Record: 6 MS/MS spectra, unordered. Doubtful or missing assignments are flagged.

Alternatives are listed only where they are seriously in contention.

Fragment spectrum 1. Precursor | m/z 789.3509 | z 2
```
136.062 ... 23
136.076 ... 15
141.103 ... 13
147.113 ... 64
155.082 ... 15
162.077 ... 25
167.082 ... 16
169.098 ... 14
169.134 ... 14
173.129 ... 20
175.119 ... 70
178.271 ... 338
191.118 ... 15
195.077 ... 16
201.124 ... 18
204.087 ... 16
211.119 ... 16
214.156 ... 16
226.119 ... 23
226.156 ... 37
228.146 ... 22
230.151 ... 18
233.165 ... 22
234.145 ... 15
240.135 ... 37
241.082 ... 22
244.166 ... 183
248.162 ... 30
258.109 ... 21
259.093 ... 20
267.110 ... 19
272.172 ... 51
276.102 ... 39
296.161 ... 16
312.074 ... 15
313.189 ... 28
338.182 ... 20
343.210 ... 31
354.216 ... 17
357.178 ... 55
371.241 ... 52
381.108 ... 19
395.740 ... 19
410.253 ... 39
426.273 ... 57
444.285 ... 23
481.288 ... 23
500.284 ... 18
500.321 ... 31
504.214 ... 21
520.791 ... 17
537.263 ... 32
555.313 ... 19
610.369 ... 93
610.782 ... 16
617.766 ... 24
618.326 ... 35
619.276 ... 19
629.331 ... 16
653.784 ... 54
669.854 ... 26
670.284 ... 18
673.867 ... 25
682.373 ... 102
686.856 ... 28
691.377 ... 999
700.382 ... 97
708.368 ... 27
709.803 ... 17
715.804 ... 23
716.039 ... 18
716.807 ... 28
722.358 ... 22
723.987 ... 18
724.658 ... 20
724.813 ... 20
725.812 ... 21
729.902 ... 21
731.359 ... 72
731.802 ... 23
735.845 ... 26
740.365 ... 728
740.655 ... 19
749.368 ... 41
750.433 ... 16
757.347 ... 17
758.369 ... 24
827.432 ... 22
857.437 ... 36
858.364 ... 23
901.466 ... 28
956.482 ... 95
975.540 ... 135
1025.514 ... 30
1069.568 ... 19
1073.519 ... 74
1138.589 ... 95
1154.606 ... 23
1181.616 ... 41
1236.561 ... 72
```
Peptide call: ARLS[+79.9663]ASTASELS[+79.9663]PK
Probability correct: 90%
Other candidates: nothing close
Mods: phosphorylation on S4 and phosphorylation on S12 | Bond coverage: 3 of 13 | Precursor neutral mass: 1576.687 Da
Annotation: 147.113 y1, 244.166 y2, 228.146 b2, 226.156 y2-H2O, 313.189 y3-H3PO4, 426.273 y4-H3PO4, 555.313 y5-H3PO4, 901.466 y9-H3PO4, 211.119 b2-NH3, 410.253 b4-H3PO4, 481.288 b5-H3PO4, 827.432 b9-H3PO4, 956.482 b10-H3PO4, 1069.568 b11-H3PO4, 1236.561 b12-H3PO4, 740.365 precursor-H3PO4 2+

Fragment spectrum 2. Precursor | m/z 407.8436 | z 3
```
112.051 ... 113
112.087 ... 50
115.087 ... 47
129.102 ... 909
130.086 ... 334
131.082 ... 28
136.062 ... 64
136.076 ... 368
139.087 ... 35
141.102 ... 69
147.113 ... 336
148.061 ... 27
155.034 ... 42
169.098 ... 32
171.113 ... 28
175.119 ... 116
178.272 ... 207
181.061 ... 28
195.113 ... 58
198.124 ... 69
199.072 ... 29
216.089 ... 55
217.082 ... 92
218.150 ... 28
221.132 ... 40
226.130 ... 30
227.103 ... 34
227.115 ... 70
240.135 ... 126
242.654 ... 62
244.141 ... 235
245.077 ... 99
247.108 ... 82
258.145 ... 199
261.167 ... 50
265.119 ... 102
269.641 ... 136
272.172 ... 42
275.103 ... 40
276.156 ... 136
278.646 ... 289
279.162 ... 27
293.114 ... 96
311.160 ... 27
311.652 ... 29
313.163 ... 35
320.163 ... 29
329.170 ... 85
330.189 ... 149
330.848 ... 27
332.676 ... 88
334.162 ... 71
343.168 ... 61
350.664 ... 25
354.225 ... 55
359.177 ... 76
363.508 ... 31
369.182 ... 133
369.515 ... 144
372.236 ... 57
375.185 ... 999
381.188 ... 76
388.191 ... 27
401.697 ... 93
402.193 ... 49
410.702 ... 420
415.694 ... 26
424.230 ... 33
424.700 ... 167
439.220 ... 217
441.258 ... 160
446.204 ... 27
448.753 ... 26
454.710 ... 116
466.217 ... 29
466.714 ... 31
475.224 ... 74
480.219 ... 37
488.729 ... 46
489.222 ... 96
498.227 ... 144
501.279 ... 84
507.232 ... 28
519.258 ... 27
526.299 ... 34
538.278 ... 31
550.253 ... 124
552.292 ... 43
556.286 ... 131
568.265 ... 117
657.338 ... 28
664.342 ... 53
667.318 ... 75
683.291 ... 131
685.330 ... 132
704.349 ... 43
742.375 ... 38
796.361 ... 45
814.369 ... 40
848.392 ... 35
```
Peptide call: SRS[+79.9663]KDEYEK
Probability correct: 95%
Other candidates: nothing close
Mods: phosphorylation on S3 | Bond coverage: 6 of 8 | Precursor neutral mass: 1220.509 Da
Annotation: 147.113 y1, 276.156 y2, 439.220 y3, 568.265 y4, 683.291 y5, 244.141 b2, 129.102 y1-H2O, 130.086 y1-NH3, 258.145 y2-H2O, 550.253 y4-H2O, 226.130 b2-H2O, 227.115 b2-NH3, 313.163 b3-H3PO4, 441.258 b4-H3PO4, 221.132 b4-H3PO4 2+, 556.286 b5-H3PO4, 278.646 b5-H3PO4 2+, 685.330 b6-H3PO4, 343.168 b6-H3PO4 2+, 848.392 b7-H3PO4, 424.700 b7-H3PO4 2+, 489.222 b8-H3PO4 2+, 375.185 precursor-H3PO4 3+, 217.082 internal DE-CO, 245.077 internal DE, 265.119 internal EY-CO, 275.103 internal EY-H2O, 293.114 internal EY, 112.087 imm(R-NH3), 136.076 imm(Y)

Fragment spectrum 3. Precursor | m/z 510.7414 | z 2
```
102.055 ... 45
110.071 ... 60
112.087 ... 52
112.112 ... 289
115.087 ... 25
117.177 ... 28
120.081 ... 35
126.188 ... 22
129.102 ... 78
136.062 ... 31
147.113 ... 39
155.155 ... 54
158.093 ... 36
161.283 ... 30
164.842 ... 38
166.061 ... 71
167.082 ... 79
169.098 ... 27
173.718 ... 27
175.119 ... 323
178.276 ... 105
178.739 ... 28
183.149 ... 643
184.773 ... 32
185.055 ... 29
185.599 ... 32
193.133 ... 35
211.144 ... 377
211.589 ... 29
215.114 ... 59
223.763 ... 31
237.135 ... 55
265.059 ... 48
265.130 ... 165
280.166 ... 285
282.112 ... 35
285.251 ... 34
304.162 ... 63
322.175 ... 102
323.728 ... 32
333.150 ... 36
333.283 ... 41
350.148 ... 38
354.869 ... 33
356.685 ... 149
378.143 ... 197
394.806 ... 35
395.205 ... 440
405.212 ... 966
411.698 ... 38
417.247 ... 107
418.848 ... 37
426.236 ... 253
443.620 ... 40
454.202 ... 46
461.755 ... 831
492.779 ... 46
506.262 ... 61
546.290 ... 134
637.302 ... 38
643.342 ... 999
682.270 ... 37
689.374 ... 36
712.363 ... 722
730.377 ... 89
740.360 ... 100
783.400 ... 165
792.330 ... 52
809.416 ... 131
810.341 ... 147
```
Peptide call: no peptide assigned
Precursor neutral mass: 1019.468 Da

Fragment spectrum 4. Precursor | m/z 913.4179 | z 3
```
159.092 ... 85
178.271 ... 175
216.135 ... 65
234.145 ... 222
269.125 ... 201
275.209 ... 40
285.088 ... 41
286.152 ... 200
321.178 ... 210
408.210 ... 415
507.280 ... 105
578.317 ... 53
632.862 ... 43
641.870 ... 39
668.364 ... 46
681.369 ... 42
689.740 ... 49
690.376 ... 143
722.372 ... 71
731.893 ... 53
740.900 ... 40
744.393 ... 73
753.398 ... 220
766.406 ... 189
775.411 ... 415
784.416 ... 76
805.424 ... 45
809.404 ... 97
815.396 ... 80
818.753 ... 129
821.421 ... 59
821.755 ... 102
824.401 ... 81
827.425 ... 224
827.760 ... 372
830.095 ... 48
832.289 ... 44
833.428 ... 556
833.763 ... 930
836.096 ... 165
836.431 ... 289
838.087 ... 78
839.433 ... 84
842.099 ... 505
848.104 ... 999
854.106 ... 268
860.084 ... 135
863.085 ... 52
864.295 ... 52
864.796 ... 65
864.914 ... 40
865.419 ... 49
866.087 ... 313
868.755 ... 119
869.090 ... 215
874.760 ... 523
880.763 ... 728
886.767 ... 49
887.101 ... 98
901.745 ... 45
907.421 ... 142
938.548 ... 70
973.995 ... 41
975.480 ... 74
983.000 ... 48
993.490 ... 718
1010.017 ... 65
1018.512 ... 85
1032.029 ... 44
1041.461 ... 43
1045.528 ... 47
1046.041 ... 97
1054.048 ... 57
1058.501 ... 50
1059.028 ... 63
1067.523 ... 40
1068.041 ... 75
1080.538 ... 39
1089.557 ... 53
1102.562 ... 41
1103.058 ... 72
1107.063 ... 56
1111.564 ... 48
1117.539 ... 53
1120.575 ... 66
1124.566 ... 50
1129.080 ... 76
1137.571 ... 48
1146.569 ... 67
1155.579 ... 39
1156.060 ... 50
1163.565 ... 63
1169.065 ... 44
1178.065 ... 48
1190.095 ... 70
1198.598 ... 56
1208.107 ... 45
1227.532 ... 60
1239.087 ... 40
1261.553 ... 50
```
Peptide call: ERPVQS[+79.9663]LKTSRDTS[+79.9663]PSSGSAVSSSK
Probability correct: 55%
Other candidates: ERPVQSLKTS[+79.9663]RDTS[+79.9663]PSSGSAVSSSK [25%]; ERPVQSLKT[+79.9663]SRDTS[+79.9663]PSSGSAVSSSK [15%]
The peaks do not settle the modification site.
Precursor neutral mass: 2737.232 Da
Annotation (first sequence): 234.145 y2, 321.178 y3, 408.210 y4, 507.280 y5, 578.317 y6, 722.372 y8, 809.404 y9, 993.490 y11, 286.152 b2, 1018.512 b8, 216.135 y2-H2O, 975.480 y11-H2O, 1163.565 y13-H3PO4, 1178.065 y23-H3PO4 2+, 269.125 b2-NH3, 632.862 b11-H3PO4 2+, 690.376 b12-H3PO4 2+, 740.900 b13-H3PO4 2+, 824.401 b14-H3PO4 2+, 880.763 precursor-H3PO4 3+, 907.421 precursor-H2O 3+

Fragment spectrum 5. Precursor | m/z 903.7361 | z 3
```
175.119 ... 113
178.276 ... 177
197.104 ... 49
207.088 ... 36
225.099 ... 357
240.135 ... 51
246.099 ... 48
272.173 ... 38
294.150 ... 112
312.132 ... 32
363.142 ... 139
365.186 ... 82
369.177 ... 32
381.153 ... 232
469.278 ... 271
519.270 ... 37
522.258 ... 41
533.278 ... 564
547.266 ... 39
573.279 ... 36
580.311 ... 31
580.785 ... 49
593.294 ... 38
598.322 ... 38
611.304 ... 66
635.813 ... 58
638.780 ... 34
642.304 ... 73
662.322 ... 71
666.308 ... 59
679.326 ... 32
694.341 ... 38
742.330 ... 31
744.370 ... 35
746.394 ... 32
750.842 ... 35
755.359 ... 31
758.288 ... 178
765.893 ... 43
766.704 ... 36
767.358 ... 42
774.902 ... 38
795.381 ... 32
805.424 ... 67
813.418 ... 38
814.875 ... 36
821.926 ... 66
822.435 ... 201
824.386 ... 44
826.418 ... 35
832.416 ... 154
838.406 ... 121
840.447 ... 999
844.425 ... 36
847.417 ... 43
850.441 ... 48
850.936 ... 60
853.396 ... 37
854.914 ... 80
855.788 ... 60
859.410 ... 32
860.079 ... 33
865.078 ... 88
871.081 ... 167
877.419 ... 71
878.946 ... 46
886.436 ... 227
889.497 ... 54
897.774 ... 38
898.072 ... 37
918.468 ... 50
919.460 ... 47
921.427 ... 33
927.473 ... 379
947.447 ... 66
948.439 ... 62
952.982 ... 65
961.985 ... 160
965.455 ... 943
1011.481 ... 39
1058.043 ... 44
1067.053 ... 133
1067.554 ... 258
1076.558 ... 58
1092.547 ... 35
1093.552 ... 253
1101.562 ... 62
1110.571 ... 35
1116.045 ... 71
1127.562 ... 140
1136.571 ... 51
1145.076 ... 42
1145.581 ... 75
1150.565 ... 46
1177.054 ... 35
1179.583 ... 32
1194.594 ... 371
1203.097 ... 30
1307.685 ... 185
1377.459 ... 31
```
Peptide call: HSSS[+79.9663]PLS[+79.9663]PGGPTHLTKPTTTSSSER
Probability correct: 95%
Other candidates: nothing close
Mods: phosphorylation on S4 and phosphorylation on S7 | Bond coverage: 14 of 24 | Precursor neutral mass: 2708.186 Da
Annotation: 175.119 y1, 666.308 y6, 767.358 y7, 965.455 y9, 1093.552 y10, 1194.594 y11, 1307.685 y12, 821.926 y15 2+, 850.441 y16 2+, 878.946 y17 2+, 927.473 y18 2+, 1116.045 y21 2+, 225.099 b2, 312.132 b3, 947.447 y9-H2O, 948.439 y9-NH3, 813.418 y15-NH3 2+, 918.468 y18-H2O 2+, 961.985 y19-H3PO4 2+, 1067.053 y21-H3PO4 2+, 1150.565 y22-H3PO4 2+, 207.088 b2-H2O, 381.153 b4-H3PO4, 197.104 a2, 871.081 precursor-H3PO4 3+, 898.072 precursor-NH3 3+, 547.266 internal PGGPTH, 850.936 y16 2+ isotope, 1067.554 y21-H3PO4 2+ isotope

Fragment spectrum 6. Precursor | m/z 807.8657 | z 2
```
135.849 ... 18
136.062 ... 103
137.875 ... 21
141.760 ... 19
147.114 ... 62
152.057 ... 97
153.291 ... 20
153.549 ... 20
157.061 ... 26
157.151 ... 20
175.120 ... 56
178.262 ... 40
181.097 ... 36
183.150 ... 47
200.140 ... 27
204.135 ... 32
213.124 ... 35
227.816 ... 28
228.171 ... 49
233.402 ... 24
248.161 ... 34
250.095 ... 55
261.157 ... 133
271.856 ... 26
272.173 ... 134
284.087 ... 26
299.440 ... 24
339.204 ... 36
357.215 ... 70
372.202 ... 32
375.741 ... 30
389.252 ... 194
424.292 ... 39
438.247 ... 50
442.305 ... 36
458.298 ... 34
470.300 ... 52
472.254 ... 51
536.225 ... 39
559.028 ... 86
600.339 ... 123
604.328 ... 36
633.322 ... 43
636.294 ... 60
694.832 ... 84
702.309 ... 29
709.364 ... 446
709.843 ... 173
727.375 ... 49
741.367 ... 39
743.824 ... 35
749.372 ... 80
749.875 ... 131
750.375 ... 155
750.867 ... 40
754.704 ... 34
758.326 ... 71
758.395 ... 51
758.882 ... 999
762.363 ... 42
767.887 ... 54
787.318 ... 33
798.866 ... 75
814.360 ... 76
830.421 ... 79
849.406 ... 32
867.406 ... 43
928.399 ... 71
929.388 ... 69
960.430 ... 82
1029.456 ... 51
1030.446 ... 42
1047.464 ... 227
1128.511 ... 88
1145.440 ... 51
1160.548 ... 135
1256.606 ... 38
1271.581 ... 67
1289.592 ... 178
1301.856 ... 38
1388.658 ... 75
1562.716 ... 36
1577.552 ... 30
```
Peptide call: KVELSES[+79.9663]EEDKGGK
Probability correct: 50%
Other candidates: KVELS[+79.9663]ESEEDKGGK [45%]
The peaks do not settle the modification site.
Precursor neutral mass: 1613.717 Da
Annotation (first sequence): 147.114 y1, 204.135 y2, 261.157 y3, 389.252 y4, 633.322 y6, 762.363 y7, 1145.440 y10, 743.824 y13 2+, 228.171 b2, 357.215 b3, 470.300 b4, 960.430 y9-H3PO4, 1047.464 y10-H3PO4, 1160.548 y11-H3PO4, 1289.592 y12-H3PO4, 1388.658 y13-H3PO4, 694.832 y13-H3PO4 2+, 339.204 b3-H2O, 1128.511 b10-H3PO4, 1256.606 b11-H3PO4, 442.305 a4, 758.882 precursor-H3PO4 2+, 798.866 precursor-H2O 2+

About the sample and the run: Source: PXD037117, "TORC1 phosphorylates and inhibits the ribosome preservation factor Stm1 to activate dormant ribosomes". Species in the dataset: Saccharomyces cerevisiae and Homo sapiens. Recorded on Orbitrap Fusion Lumos.